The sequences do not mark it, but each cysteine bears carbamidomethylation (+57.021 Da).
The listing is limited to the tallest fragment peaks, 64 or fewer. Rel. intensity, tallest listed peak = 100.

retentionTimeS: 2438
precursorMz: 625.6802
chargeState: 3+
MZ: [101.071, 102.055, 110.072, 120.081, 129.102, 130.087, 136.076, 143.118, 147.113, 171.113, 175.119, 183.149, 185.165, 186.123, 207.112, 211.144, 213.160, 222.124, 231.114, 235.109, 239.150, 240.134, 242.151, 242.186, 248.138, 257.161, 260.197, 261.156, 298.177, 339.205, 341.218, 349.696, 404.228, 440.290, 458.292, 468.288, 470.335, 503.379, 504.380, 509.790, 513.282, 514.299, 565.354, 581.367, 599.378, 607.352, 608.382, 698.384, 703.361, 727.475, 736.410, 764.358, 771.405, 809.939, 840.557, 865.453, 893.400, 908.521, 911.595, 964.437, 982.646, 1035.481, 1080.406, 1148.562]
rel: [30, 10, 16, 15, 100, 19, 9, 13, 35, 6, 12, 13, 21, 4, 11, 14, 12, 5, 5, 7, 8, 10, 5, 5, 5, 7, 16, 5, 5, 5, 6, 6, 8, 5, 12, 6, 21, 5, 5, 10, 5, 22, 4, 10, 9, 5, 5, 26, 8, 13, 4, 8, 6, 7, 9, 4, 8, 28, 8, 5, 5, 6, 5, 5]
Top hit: KQFSSADEAALKEPIIK
Match probability: 0.99
PTMs: none
Calculated monoisotopic mass: 1874.0149 Da
Precursor mass error: +2.0 ppm
Matched intensity: 54%
Protein match: Methylcrotonoyl-CoA carboxylase beta chain, mitochondrial (MCCC2, Q9HCC0)
Location: 495-511
Residues whose order the peaks leave open: K1-Q2, S4-D7, P14-I15
Fragment annotation:
101.07 → immonium Q
102.06 → immonium E
120.08 → b(2)-H2O²⁺
129.10 → y(1)-H2O
130.09 → y(1)-NH3
147.11 → y(1)
239.15 → b(2)-H2O
240.13 → b(2)-NH3
242.19 → y(2)-H2O
257.16 → b(2)
260.20 → y(2)
404.23 → b(3)
470.34 → y(4)
581.37 → y(5)-H2O
599.38 → y(5)
703.36 → b(13)²⁺
727.48 → y(6)
736.41 → y(14)²⁺
764.36 → b(7)
809.94 → y(15)²⁺
840.56 → y(7)
865.45 → y(16)-NH3²⁺
893.40 → b(8)
911.60 → y(8)
964.44 → b(9)
1035.48 → b(10)
1148.56 → b(11)

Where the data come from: The material is from Homo sapiens. Peptides were fragmented with HCD.